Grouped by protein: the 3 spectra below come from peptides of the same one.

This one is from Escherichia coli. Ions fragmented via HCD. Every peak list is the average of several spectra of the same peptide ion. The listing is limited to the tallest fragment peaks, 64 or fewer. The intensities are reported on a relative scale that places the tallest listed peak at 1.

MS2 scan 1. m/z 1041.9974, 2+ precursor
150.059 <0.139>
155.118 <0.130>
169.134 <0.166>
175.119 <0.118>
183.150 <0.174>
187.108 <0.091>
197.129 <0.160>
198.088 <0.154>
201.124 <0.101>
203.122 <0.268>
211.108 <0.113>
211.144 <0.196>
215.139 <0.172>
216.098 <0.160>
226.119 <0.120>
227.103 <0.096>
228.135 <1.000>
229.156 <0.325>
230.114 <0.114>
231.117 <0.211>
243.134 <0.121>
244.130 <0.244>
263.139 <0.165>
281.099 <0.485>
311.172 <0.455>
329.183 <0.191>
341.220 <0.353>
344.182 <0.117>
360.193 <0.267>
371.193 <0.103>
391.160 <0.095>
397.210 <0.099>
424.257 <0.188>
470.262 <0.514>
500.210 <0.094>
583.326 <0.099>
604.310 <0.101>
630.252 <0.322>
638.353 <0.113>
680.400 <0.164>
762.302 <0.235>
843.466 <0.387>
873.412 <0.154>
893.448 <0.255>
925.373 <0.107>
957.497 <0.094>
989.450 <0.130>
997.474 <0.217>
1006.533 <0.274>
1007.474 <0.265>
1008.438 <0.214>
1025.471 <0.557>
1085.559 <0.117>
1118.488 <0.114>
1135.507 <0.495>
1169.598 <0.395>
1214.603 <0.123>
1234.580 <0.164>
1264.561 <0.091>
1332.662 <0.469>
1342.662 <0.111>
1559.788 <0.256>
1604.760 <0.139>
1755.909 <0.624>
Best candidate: VQIEPLYNQEQFDVVMM
Confidence in the match: secure
Identified fragments:
150.06  y1
211.11  b2-NH3
228.14  b2
281.10  y2
341.22  b3
371.19  internal-QIE
391.16  internal-QFD
470.26  b4
500.21  internal-NQEQ
680.40  b6
843.47  b7
957.50  b8
1085.56  b9
1214.60  b10
1342.66  b11
1604.76  b13

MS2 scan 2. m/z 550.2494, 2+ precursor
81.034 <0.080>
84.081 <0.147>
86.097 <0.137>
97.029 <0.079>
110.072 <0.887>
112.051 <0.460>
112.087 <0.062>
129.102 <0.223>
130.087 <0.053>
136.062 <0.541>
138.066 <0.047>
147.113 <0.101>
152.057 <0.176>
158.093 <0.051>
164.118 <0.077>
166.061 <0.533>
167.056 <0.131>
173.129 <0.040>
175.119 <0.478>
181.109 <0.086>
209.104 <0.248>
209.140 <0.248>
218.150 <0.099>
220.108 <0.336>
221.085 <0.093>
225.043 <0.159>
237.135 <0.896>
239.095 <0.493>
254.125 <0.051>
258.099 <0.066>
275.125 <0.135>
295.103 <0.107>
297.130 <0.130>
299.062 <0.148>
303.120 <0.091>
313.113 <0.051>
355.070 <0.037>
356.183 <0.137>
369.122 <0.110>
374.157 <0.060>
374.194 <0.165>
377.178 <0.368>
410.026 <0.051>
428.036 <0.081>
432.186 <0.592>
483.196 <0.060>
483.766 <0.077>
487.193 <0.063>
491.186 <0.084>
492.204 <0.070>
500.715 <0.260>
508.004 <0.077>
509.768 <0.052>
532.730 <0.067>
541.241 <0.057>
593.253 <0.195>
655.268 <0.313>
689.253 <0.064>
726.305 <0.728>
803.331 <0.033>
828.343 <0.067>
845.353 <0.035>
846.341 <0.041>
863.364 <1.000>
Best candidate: VHHAYDSDR
Confidence in the match: secure
Identified fragments:
110.07  immonium H
112.09  immonium R-NH3
158.09  y1-NH3
175.12  y1
181.11  internal-HA-CO
209.10  internal-HA
209.14  a2
237.14  b2
275.13  internal-HH
356.18  b3-H2O
374.19  b3
377.18  y3
432.19  y7(2+)
487.19  internal-HAYD
492.20  y4
500.72  y8(2+)
541.24  prec-H2O(2+)
655.27  y5
726.31  y6
845.35  y7-H2O
846.34  y7-NH3
863.36  y7

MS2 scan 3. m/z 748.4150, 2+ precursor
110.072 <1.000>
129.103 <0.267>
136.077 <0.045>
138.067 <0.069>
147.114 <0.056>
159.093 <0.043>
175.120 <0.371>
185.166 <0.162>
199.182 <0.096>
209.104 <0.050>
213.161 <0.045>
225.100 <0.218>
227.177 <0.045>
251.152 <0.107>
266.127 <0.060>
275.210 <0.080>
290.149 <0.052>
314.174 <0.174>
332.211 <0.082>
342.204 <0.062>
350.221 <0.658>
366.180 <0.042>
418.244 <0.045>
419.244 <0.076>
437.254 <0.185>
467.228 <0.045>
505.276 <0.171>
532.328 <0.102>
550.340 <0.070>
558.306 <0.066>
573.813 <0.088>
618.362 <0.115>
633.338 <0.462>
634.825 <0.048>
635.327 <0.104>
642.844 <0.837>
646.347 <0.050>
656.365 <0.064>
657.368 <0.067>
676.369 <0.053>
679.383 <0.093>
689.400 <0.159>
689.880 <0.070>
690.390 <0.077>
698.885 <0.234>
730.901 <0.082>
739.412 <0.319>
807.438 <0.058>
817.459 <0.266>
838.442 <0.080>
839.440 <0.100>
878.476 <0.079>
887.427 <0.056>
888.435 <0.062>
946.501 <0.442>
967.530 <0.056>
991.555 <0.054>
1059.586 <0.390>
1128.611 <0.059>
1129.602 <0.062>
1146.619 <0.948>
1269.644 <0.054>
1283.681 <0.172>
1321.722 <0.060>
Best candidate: VLHSLEQALSKDR
Confidence in the match: secure
Identified fragments:
110.07  immonium H
175.12  y1
185.17  a2
213.16  b2
225.10  internal-HS
251.15  internal-LH
290.15  y2
332.21  b3-H2O
350.22  b3
418.24  y3
419.24  b4-H2O
437.25  b4
467.23  internal-HSLE
505.28  y4
532.33  b5-H2O
550.34  b5
573.81  y10(2+)
618.36  y5
633.34  y11-H2O(2+)
679.38  b6
689.40  y6
689.88  y12-H2O(2+)
690.39  y12-H2O(2+) 13C
698.89  y12(2+)
739.41  prec-H2O(2+)
807.44  b7
817.46  y7
878.48  b8
946.50  y8
1059.59  y9
1128.61  y10-H2O
1129.60  y10-NH3
1146.62  y10
1283.68  y11
1321.72  b12

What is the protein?
Ribonuclease G (rng, P0A9J0).

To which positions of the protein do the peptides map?
VLHSLEQALSKDR (360-372), VHHAYDSDR (431-439), VQIEPLYNQEQFDVVMM (473-489).

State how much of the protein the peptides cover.
The coverage comes to 39 of 489 residues, or 8%.